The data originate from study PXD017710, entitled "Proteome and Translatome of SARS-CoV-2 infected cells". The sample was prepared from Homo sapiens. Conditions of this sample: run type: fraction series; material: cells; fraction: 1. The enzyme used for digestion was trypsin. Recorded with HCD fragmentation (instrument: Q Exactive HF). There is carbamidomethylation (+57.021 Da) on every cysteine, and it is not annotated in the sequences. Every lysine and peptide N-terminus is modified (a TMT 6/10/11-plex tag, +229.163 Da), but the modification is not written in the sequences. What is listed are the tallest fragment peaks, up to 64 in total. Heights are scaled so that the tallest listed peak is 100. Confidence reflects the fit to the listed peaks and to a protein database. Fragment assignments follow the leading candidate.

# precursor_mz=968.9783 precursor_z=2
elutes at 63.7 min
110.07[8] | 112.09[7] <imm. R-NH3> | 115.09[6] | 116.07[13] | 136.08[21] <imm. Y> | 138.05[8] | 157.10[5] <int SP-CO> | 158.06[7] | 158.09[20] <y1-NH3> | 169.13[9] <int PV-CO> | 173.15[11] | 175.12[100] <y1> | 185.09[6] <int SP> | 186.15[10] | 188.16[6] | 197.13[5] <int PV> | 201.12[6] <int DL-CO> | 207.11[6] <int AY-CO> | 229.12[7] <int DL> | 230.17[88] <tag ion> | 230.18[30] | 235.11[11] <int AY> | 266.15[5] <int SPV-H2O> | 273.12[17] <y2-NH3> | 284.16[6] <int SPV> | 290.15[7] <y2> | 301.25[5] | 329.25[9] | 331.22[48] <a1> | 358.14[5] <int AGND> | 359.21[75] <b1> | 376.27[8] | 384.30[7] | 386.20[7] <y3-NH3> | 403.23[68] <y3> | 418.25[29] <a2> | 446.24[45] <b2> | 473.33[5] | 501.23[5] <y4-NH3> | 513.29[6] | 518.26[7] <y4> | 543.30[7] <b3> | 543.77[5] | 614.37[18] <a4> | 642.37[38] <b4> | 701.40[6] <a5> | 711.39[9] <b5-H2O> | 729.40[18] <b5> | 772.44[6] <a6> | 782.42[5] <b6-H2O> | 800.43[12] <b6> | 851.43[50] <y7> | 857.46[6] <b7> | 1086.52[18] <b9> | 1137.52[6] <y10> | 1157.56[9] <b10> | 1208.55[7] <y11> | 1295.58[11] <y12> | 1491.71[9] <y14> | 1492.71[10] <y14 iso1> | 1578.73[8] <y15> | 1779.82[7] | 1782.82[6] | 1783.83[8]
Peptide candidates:
* ESPVSAGNDAYVDLDR: confident
Modifications: only the fixed ones
Error: +2.2 ppm
Bond coverage: 13 of 15
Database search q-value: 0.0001
Source protein: Protein Hook homolog 3 (HOOK3, Q86VS8)
Taxon: Homo sapiens
Neutral mass: 1935.942 Da
Order not shown by the fragments: N8-D9, Y11-V12